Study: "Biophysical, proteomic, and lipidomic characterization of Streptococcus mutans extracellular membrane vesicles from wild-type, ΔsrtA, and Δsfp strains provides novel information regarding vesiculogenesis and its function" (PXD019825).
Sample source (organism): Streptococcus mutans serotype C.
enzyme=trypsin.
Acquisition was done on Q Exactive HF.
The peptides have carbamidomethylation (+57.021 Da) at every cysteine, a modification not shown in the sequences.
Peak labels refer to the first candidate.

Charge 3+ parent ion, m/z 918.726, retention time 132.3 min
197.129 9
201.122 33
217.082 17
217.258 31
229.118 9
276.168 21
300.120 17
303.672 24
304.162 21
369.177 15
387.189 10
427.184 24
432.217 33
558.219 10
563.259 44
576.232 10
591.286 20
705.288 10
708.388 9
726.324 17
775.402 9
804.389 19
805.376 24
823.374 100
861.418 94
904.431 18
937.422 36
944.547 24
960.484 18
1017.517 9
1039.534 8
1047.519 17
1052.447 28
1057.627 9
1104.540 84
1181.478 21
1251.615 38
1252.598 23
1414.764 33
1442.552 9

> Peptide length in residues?
Residue count: 22.

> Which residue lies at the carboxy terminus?
R (arginine).

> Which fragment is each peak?
304.162 y2 +ER; 432.217 y3 +Q; 563.259 y4 +M; 726.324 y5 +Y; 823.374 y6 +P; 937.422 y7 +N; 1052.447 y8 +D; 1181.478 y9 +E; 1442.552 y11 +NM[+15.9949]; 229.118 b2 +EV; 576.232 b5 +TDM; 805.376 y6-H2O; 427.184 b4-H2O; 558.219 b5-H2O; 705.288 b6-H2O; 201.122 a2; 217.082 internal TD

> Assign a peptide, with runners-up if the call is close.
EVTDMFVTLFENM[+15.9949]EDNPYMQER [confident, 99%]
Likely co-fragmented peptide: IVDGYQVELPDSWFGSVGNVWETR (3+), giving 276.168 y2; 591.286 y4; 775.402 b7; 861.418 y7; 960.484 y8; 1017.517 b9; 1047.519 y9; 1104.540 y10; 1251.615 y11